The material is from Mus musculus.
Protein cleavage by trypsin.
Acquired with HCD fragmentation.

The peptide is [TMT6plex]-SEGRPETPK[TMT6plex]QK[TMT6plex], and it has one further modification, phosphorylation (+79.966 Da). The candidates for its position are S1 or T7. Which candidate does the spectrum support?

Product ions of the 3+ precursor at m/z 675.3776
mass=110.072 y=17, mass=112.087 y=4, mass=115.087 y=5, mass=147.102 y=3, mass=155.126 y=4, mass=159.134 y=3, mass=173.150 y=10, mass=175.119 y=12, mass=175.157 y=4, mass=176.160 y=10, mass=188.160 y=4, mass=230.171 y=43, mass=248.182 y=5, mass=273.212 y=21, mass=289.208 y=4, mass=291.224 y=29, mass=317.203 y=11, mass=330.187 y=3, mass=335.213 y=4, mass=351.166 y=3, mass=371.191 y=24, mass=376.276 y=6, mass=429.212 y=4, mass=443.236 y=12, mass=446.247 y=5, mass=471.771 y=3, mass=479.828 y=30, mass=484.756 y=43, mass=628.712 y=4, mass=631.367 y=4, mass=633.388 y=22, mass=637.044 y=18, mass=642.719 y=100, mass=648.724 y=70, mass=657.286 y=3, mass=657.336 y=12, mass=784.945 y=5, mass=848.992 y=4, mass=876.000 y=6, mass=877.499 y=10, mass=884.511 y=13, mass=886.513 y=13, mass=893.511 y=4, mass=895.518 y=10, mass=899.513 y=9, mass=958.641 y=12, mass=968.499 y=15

T7 bears the modification, and the peptide is [TMT6plex]-SEGRPET[Phospho]PK[TMT6plex]QK[TMT6plex]. Supporting ion data: b1 at 317.203, b6(2+) at 443.236 and b2 at 446.247. Fit: T7, not S1.

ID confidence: very strong
Fragment ions:
y1	376.276
y4	958.641
y4(2+)	479.828
b1	317.203
b2	446.247
b4(2+)	330.187
b6(2+)	443.236
b7-98	968.499
b7-98(2+)	484.756
a1	289.208
precursor-98(3+)	642.719
immonium R-17	112.087
intact tag	230.171